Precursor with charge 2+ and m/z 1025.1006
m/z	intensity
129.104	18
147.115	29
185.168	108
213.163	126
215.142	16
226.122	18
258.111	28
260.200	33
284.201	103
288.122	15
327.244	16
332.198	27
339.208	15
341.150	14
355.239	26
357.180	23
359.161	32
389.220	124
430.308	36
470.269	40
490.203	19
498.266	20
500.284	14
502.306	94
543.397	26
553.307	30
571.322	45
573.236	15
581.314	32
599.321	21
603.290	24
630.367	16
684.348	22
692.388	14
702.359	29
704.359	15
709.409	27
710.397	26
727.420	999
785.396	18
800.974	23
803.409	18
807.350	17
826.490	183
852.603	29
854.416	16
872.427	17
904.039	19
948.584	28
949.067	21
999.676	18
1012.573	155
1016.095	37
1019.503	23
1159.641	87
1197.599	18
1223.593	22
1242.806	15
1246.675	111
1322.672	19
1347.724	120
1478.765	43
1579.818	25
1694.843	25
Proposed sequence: ELTATYQDKFPLVIGILK
Match confidence: fairly confident, 90%
Competing matches: none
Molecular formula: C97H157N21O27
Calculated mass: 2048.1558 Da
Mass error: +15.1 ppm
Share of listed intensity explained: 9%
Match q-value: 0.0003
Protein: Hypoxanthine phosphoribosyltransferase (hpt, A0A1D2L0M0)
Protein positions: 25-42
Taxon: Brochothrix thermosphacta
Neutral mass: 2048.187 Da
Stretches of unproven order: E1-L2, T3-Q7, D8-K9, P11-V13, G15-I16
Fragment ions:
m/z 1016.095: precursor-H2O++
m/z 430.308: y4
m/z 260.200: y2
m/z 852.603: y8
m/z 147.115: y1
m/z 543.397: y5
m/z 498.266: b5-H2O
m/z 904.039: y16++
m/z 999.676: y9
m/z 129.104: y1-H2O
m/z 1197.599: b10
m/z 215.142: a2
m/z 1242.806: y11

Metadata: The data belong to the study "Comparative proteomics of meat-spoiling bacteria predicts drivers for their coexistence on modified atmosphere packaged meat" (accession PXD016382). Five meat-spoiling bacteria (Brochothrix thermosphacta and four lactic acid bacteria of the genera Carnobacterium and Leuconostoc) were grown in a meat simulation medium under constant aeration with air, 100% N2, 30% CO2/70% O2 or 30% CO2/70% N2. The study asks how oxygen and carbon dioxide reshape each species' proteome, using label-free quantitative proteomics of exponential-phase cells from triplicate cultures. Sample conditions: material: bacterial cells; medium: meat simulation medium; time: exponential growth phase. The sample was digested using trypsin. The instrument was Q Exactive HF-X, and the fragmentation method was HCD.